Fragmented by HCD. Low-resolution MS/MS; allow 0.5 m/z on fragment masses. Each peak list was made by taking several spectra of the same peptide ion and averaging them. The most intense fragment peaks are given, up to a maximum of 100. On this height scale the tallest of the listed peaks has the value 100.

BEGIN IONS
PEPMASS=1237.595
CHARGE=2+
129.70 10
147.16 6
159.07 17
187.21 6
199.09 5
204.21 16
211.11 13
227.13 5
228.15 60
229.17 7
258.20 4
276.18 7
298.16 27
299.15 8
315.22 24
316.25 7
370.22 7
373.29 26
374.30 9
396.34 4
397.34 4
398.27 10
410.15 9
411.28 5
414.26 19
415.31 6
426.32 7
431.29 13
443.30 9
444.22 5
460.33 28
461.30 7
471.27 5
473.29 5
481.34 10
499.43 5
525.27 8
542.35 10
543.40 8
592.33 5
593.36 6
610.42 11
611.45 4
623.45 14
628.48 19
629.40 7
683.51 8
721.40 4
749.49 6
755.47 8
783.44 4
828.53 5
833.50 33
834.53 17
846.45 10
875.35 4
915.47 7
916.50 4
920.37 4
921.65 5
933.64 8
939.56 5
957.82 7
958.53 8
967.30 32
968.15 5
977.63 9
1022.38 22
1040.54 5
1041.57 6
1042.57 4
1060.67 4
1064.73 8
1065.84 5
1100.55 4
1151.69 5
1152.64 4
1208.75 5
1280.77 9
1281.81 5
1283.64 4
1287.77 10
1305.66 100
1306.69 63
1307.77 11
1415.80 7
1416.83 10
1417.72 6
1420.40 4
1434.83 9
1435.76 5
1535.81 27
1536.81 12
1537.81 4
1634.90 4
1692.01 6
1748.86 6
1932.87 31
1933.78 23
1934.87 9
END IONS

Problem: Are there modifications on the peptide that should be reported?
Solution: No.

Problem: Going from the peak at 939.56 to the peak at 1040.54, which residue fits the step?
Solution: The gap is 100.98, which matches threonine (T), residue mass 101.05.

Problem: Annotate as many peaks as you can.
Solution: 147.16 = y1, 159.07 = imm(W), 211.11 = b2-NH3, 228.15 = b2, 258.20 = y2-H2O, 276.18 = y2, 373.29 = y3, 374.30 = y3 M+1, 396.34 = b3-H2O, 397.34 = b3-NH3, 414.26 = b3, 415.31 = b3 M+1, 443.30 = y4-NH3, 460.33 = y4, 461.30 = y4 M+1, 525.27 = b4-NH3, 542.35 = b4, 623.45 = y5, 755.47 = a7, 783.44 = b7, 833.50 = y7, 834.53 = y7 M+1, 846.45 = y17²⁺, 921.65 = b9-H2O, 939.56 = b9, 967.30 = y20²⁺, 977.63 = y9, 1040.54 = b10, 1064.73 = y10, 1065.84 = y10 M+1, 1208.75 = y12, 1287.77 = y13-H2O, 1305.66 = y13, 1306.69 = y13 M+1, 1434.83 = y14, 1435.76 = y14 M+1, 1535.81 = y15, 1536.81 = y15 M+1, 1634.90 = y16, 1692.01 = y17, 1748.86 = y18, 1932.87 = y20, 1933.78 = y20 M+1

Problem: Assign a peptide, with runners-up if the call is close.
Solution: VQWQPSGGVTEPGSSGSPIYSPEK
Estimated probability: 99%
Lower-ranked matches: none found

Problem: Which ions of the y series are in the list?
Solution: y1, y2, y3, y4, y5, y7, y9, y10, y12, y13, y14, y15, y16, y17, y18 and y20.